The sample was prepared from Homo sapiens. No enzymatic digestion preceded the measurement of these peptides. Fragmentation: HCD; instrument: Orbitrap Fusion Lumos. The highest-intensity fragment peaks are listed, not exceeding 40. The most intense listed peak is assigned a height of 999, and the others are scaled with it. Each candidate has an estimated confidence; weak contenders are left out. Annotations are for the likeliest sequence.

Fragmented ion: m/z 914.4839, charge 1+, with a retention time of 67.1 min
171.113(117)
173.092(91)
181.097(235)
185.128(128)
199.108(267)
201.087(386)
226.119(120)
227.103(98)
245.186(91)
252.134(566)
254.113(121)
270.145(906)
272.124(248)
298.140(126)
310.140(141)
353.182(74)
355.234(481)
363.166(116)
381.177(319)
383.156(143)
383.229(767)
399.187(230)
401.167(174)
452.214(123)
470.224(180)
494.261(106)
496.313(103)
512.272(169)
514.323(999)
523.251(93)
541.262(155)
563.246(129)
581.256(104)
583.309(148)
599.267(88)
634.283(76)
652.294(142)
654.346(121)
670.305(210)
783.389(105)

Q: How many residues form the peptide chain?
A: Peptide length = 9 residues.

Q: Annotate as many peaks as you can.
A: 245.186 -> y2 +LL, 514.323 -> y5 +PTA, 201.087 -> b2 +EA, 272.124 -> b3 +A, 401.167 -> b4 +E, 599.267 -> b6 +PT, 670.305 -> b7 +A, 783.389 -> b8 +L, 496.313 -> y5-H2O, 383.156 -> b4-H2O, 581.256 -> b6-H2O, 652.294 -> b7-H2O, 173.092 -> a2, 252.134 -> internal PTA-H2O, 270.145 -> internal PTA, 298.140 -> internal AEP, 383.229 -> internal PTAL, 399.187 -> internal AEPT

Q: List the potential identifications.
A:
1) EAAEPTALL (0.99)

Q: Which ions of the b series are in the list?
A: b2, b3, b4, b6, b7 and b8.